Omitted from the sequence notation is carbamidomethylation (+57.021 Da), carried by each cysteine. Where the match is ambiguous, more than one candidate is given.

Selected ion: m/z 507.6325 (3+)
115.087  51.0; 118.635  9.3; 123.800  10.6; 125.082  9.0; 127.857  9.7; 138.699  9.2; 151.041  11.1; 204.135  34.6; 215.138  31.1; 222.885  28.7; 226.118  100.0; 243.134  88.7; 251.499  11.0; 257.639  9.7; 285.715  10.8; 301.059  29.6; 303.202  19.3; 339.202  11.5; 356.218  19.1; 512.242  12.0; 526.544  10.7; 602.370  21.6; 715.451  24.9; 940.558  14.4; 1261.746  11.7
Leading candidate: LEIPQPQIIWVGK
Estimated confidence: 99%
Chemical formula: C73H117N17O18; Theoretical neutral mass: 1519.8762 Da; Matched intensity: 61%; Bonds covered: 7 of 12; Protein match: Translation initiation factor 2 subunit beta (eIF-2B, A0A060HU69); Protein's organism: Nitrososphaera viennensis; Precursor neutral mass: 1519.876 Da; Residues the ladder does not order: L1-E2, P4-Q5, P6-Q7, I9-W10, G12-K13
Fragment annotation: y2 204.14, a2 215.14, PQ internal 226.12, b2 243.13, y3 303.20, IPQ internal 339.20, b3 356.22, y5 602.37, y6 715.45, y8 940.56

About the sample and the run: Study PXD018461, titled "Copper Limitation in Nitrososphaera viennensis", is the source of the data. The sample was sourced from Nitrososphaera viennensis EN76. Sample details: strain: EN76; material: cells; treatment: copper limitation (TETA chelator); time: 13 days; extract: TRIzol protein extract. Proteins were digested with trypsin. Source instrument: Q Exactive Plus. Fragments with a clear isotope pattern were recalculated as singly charged ions.